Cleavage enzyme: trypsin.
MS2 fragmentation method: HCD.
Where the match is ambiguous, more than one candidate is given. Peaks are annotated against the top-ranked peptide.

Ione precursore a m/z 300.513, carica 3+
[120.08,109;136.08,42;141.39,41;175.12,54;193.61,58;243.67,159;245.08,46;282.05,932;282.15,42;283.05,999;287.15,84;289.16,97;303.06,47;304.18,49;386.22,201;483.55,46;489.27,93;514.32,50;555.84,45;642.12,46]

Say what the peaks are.
175.12  y1 +R
289.16  y2 +N
386.22  y3 +P
193.61  y3++
304.18  b2 +FR
514.32  b4 +PL
287.15  b2-NH3
120.08  imm. F

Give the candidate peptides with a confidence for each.
FRPLPNR, secure, 99%

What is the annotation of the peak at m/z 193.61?
Assignment for m/z 193.61: y3++, i.e. the last 3 residues (PNR), charge 2+.

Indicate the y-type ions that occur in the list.
y1, y2 and y3.

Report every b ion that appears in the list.
b2 and b4.